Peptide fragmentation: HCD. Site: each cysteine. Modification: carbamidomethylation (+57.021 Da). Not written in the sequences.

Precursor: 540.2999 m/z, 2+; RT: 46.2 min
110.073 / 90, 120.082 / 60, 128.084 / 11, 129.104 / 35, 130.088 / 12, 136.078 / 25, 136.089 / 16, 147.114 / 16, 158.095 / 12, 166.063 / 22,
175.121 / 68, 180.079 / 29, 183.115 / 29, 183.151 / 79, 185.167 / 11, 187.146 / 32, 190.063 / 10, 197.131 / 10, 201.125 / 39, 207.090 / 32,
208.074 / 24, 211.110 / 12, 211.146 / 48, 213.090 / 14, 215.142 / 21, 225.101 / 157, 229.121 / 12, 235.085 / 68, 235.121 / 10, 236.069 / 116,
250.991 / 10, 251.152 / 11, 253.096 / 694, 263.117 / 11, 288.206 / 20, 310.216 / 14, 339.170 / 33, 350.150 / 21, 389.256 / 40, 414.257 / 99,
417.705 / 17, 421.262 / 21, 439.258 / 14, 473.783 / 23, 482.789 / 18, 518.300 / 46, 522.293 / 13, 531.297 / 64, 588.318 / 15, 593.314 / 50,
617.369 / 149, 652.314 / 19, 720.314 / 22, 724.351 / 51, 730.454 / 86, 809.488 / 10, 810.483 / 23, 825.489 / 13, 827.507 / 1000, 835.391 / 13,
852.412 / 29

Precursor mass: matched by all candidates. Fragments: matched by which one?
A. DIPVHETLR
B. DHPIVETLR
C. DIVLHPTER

B, namely DHPIVETLR. Compare the matched b and y ions: 6 for A, 11 for B and 3 for C.

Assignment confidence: 99%
Assigned peaks: 110.073 [H immonium] | 158.095 [y1-17] | 175.121 [y1] | 183.151 [PI-28 internal] | 187.146 [TL-28 internal] | 197.131 [TL-18 internal] | 201.125 [VE-28 internal] | 211.110 [VE-18 internal] | 211.146 [PI internal] | 215.142 [TL internal] | 225.101 [a2] | 229.121 [VE internal] | 235.085 [b2-18] | 235.121 [HP internal] | 253.096 [b2] | 288.206 [y2] | 310.216 [PIV internal] | 350.150 [b3] | 389.256 [y3] | 414.257 [y7^2] | 439.258 [PIVE internal] | 473.783 [y8-18^2] | 482.789 [y8^2] | 518.300 [y4] | 531.297 [parent-18^2] | 617.369 [y5] | 730.454 [y6] | 810.483 [y7-17] | 827.507 [y7]